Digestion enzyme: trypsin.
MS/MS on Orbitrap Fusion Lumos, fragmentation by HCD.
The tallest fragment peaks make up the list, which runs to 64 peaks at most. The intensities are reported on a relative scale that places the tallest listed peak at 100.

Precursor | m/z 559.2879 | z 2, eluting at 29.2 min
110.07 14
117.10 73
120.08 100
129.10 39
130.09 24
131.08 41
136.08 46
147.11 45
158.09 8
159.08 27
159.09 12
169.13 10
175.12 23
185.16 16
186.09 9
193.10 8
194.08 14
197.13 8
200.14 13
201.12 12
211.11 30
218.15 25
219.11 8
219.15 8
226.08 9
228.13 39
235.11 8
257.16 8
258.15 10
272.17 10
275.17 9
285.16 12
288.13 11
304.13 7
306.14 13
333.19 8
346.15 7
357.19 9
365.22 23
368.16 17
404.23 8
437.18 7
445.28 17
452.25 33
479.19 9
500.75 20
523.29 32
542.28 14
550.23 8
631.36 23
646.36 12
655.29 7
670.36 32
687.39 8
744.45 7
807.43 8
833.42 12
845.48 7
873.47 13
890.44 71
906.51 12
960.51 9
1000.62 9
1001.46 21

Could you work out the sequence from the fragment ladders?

The precursor ion at m/z 559.2879 carries charge 2+, so its neutral mass is 1116.561 Da.

The y ions, taken from the C-terminus, build up from water plus a proton (19.018):
y1 147.11: +128.09 = K
y2 218.15: +71.04 = A
y3 365.22: +147.07 = F
y4 452.25: +87.03 = S
y5 523.29: +71.04 = A
y6 670.36: +147.07 = F
y7 833.42: +163.06 = Y
y8 890.44: +57.02 = G
Gap from the last y ion to MH+: 227.13 = maybe A + R, or L/I + N, or Q + V; order not shown

Take a proton (1.007) as the start and read the b series from the N-terminus:
b2 228.13: +227.12 = maybe A + R, or L/I + N, or Q + V; order not shown
b3 285.16: +57.03 = G

Together the steps give <gap 227.12>GYFASFAK, with each open stretch written as its mass.

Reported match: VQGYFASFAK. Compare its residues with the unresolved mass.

The gap of 227.12 is VQ, calculated 227.127.
Total: 1116.560 Da calculated, 1116.561 Da from the precursor.

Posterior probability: 99%
Matched peaks: 120.08 -> F immonium | 129.10 -> y1-H2O | 130.09 -> y1-NH3 | 131.08 -> int AS-CO | 136.08 -> Y immonium | 147.11 -> y1 | 158.09 -> int QG-CO | 159.08 -> int AS | 186.09 -> int QG | 200.14 -> a2 | 201.12 -> y2-NH3 | 211.11 -> b2-NH3 | 218.15 -> y2 | 219.11 -> int FA | 228.13 -> b2 | 235.11 -> int SF | 257.16 -> a3 | 285.16 -> b3 | 288.13 -> int FAS-H2O | 306.14 -> int FAS | 365.22 -> y3 | 368.16 -> int GYF | 452.25 -> y4 | 500.75 -> y9-H2O++ | 523.29 -> y5 | 670.36 -> y6 | 833.42 -> y7 | 890.44 -> y8 | 1001.46 -> y9-NH3